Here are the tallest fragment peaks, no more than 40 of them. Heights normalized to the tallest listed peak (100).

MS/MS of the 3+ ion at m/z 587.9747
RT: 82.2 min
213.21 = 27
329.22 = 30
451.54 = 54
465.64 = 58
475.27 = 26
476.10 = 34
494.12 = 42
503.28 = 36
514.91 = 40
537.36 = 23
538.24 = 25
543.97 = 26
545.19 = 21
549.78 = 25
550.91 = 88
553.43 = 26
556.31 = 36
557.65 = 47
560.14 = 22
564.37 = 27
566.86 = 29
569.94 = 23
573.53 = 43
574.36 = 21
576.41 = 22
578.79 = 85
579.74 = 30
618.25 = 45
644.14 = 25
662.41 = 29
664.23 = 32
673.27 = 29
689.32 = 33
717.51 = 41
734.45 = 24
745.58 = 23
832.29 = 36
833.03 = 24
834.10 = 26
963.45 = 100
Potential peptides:
  (tmtpro)-DQEGPVGLADFGPR, 90%
PTMs: a TMTpro tag on the N-terminus | Precursor error: +0.3 ppm | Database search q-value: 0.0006 | Protein match: Carbohydrate-responsive element-binding protein (Mlxipl, Q99MZ3) | Position in protein: 67-80
Annotated peaks: 329.22: y3; 476.10: y4; 494.12: b7^2; 514.91: y10^2; 550.91: b8^2; 644.14: b10^2 or y6-18; 662.41: y6; 717.51: b11^2; 734.45: b4; 832.29: y8

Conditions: The sample was prepared from Mus musculus. Experimental condition: material: liver; mixed channels: liver from 8 mouse strains (129S1/SvImJ, A/J, C57BL/6J, CAST/EiJ, NOD/ShiLtJ, NZO/HlLtJ, PWK/PhJ, WSB/EiJ). The sample was digested using trypsin. Setup: Orbitrap Eclipse, CID. Fragment m/z values are accurate only to about 0.5.